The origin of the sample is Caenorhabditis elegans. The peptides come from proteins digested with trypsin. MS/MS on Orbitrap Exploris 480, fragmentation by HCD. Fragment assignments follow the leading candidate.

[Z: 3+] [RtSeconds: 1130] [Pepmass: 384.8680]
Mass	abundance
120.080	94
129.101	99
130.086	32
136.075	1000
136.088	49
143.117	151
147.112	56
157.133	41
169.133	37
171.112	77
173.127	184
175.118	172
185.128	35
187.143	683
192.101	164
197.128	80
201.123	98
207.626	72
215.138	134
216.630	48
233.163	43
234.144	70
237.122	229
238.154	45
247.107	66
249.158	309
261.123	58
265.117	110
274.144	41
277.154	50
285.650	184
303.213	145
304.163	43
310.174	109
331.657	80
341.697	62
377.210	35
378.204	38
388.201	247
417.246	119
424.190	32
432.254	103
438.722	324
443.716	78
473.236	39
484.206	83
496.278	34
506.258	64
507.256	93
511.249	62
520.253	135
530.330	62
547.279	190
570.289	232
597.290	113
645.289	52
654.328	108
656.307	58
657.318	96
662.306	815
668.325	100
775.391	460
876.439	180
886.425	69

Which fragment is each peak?
Imm-Y 136.075, y1 175.118, int TL-CO 187.143, int TL-H2O 197.128, y3-H2O++ 207.626, int TL 215.138, y3++ 216.630, int YT-CO 237.122, int YT-H2O 247.107, a2 249.158, int YT 265.117, y4++ 274.144, b2 277.154, y2 303.213, y5++ 331.657, b3 378.204, y6++ 388.201, y3 432.254, y7++ 438.722, y8-H2O++ 511.249, y8++ 520.253, y4 547.279, y5 662.306, y6 775.391, y7 876.439

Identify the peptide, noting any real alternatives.
#1 IYTLDDEKR	very high, 99%

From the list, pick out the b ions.
b2 and b3.